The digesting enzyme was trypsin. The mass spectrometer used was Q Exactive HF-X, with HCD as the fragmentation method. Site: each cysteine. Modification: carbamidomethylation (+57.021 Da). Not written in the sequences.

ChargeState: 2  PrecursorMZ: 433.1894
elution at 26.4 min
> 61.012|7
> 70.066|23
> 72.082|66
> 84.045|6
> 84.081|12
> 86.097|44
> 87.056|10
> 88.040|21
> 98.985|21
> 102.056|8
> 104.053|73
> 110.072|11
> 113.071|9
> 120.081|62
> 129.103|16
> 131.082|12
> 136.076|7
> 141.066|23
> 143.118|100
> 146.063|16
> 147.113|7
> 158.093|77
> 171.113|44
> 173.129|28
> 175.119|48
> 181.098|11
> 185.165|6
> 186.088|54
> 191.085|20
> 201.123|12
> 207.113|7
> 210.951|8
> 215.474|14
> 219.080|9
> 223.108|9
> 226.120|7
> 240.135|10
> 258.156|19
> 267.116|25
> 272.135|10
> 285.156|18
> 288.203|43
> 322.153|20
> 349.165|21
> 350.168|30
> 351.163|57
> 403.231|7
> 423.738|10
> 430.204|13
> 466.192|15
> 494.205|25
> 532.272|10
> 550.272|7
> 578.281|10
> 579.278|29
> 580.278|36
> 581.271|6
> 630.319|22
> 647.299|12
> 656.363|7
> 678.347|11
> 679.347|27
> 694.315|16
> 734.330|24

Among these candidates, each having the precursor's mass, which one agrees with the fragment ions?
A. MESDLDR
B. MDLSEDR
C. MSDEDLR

MSDEDLR, option C. Matched b and y ions stand at 3 for A, 2 for B and 7 for C.

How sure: 99%
Fragment matches:
  84.045 E-H2O immonium
  86.097 L/I immonium
  88.040 D immonium
  102.056 E immonium
  104.053 M immonium
  158.093 y1-NH3
  175.119 y1
  191.085 a2
  219.080 b2
  288.203 y2
  403.231 y3
  532.272 y4
  647.299 y5
  734.330 y6